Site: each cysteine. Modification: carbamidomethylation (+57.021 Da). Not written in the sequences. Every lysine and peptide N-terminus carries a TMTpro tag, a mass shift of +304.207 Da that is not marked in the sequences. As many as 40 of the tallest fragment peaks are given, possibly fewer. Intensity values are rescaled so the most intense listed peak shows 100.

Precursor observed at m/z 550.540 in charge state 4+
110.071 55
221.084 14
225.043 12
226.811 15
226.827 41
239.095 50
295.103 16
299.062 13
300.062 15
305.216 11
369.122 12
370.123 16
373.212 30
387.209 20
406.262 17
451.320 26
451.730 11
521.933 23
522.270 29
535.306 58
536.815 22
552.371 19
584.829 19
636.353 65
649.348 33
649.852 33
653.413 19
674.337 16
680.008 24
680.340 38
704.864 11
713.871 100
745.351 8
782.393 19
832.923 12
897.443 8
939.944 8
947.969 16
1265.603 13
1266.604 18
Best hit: TETHEEERTETTK
Probability: 0.99
Modifications: only the fixed ones; Chemical formula: C79[13C]14H153N21[15N]4O35; Calculated mass: 2198.1312 Da; Intensity explained: 60%; Organism: Bdellovibrio bacteriovorus; Neutral mass: 2198.131 Da; Residues the ladder does not order: E7-E10
Marked peaks: 110.071 = immonium H; 305.216 = intact tag; 387.209 = b4^2; 406.262 = b1; 451.320 = y1; 451.730 = b5^2; 521.933 = y10^3; 522.270 = y10^3 iso1; 535.306 = b2; 552.371 = y2; 584.829 = y7^2; 636.353 = b3; 649.348 = y8^2; 649.852 = y8^2 iso1; 653.413 = y3; 704.864 = y9-H2O^2; 713.871 = y9^2; 782.393 = y10^2; 832.923 = y11^2; 897.443 = y12^2

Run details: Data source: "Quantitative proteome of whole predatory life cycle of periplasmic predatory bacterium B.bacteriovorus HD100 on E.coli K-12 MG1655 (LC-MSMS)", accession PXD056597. The material is from Bdellovibrio bacteriovorus HD100. The protease here was trypsin. Tandem mass spectra were obtained on Orbitrap Fusion Lumos.